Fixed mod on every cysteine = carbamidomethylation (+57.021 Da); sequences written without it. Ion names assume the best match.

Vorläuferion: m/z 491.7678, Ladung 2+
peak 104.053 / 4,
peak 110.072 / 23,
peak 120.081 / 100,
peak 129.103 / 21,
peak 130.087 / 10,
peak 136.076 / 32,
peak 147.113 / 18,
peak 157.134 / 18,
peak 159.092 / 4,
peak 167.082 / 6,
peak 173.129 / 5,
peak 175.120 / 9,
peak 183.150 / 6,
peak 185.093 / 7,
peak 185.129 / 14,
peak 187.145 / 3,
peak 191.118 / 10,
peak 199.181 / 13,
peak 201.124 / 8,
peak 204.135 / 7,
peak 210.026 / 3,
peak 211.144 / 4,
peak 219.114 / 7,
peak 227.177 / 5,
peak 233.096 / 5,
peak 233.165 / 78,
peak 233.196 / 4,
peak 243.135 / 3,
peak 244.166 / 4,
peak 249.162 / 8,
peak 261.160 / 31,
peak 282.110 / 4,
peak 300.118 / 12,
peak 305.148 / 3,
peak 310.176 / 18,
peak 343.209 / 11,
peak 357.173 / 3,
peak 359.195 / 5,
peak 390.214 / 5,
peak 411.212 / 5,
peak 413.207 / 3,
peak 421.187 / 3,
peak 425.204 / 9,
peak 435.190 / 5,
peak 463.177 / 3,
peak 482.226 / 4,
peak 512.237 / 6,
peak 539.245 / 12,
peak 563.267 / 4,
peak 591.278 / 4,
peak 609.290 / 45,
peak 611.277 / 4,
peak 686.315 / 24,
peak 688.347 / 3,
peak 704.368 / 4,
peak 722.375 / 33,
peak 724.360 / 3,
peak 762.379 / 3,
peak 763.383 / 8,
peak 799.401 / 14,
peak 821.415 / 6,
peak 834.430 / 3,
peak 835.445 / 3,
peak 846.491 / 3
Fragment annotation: 147.11 y1, 310.18 y2, 425.20 y3, 512.24 y4, 609.29 y5, 305.15 y5^2+, 722.38 y6, 261.16 b2, 129.10 y1-H2O, 130.09 y1-NH3, 591.28 y5-H2O, 704.37 y6-H2O, 233.17 a2, 167.08 internal PS-H2O, 183.15 internal LP-CO, 185.09 internal PS, 199.18 internal IL-CO, 211.14 internal LP, 227.18 internal IL, 282.11 internal PSD-H2O, 300.12 internal PSD, 413.21 internal LPSD, 120.08 F immonium, 136.08 Y immonium
Peptide candidates:
#1 FILPSDYK [near certain, 99%]
Formula: C48H71N9O13 | Explained intensity: 63% | Cleavages seen: 6 of 7 | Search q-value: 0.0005 | Residues whose order the peaks leave open: F1-I2

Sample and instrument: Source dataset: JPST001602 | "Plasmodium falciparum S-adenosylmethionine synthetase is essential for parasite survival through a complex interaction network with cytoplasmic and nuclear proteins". Proteins were proteolysed with trypsin. Fragmentation = HCD.